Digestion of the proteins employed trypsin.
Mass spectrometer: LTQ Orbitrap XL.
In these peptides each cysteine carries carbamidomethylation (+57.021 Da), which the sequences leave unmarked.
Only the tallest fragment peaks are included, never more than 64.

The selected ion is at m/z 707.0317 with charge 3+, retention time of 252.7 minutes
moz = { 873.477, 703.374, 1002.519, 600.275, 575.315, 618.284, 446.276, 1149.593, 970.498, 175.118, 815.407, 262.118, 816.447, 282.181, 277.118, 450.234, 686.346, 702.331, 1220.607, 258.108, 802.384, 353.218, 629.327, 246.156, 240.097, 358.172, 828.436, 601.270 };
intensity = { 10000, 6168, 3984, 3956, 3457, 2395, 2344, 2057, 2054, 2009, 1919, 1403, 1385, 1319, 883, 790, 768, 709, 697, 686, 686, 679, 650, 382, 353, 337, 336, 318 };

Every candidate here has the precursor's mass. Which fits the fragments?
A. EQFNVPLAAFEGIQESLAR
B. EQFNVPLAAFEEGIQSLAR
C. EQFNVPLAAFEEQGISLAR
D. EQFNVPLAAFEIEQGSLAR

A
Matched b and y ions by option: 14 for A, 11 for B, 11 for C and 11 for D.

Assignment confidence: very strong, 99%
Peak assignments: 175.118 is y1, 240.097 is b2-H2O, 246.156 is y2, 258.108 is b2, 262.118 is FN internal, 277.118 is FE internal, 282.181 is PLA internal, 353.218 is PLAA internal, 446.276 is y4, 575.315 is y5, 600.275 is b5-H2O, 601.270 is b5-NH3, 618.284 is b5, 629.327 is PLAAFE internal, 686.346 is y6-NH3, 703.374 is y6, 816.447 is y7, 828.436 is b7, 873.477 is y8, 970.498 is b9, 1002.519 is y9, 1149.593 is y10, 1220.607 is y11